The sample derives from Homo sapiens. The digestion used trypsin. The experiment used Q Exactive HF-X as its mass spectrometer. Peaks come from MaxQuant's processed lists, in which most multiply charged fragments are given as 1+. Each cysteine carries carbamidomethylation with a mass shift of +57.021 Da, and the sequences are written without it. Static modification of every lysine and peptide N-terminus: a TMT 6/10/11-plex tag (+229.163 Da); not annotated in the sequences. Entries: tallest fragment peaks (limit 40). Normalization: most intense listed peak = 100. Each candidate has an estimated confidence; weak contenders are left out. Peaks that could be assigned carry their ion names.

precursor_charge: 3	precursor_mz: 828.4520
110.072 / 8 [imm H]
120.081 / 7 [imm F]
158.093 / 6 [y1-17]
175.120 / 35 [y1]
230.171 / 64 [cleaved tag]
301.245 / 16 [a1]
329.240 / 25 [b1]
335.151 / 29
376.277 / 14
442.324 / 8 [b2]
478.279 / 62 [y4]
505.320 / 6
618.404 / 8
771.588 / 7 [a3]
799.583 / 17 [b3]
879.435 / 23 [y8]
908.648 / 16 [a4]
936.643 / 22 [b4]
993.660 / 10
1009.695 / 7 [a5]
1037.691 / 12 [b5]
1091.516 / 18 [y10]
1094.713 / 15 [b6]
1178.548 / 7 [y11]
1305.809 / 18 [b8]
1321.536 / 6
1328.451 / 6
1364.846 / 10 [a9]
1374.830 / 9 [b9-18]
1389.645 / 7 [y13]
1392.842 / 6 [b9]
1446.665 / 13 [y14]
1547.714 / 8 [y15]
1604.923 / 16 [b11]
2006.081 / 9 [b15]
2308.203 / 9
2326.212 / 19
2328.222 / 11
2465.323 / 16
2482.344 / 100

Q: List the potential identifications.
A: {"VLKHTGPNSPDTANDGFVR": "very high, 99%"}

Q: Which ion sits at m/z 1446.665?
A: Identity of m/z 1446.665: y14 - the last 14 residues (GPNSPDTANDGFVR), charge 1+.

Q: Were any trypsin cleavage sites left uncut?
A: Total missed: 1 (after K3).

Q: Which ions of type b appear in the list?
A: b1, b2, b3, b4, b5, b6, b8, b9, b11 and b15.

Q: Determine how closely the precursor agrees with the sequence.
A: The theoretical value, m/z 828.4517, yields a relative error of +0.3 ppm.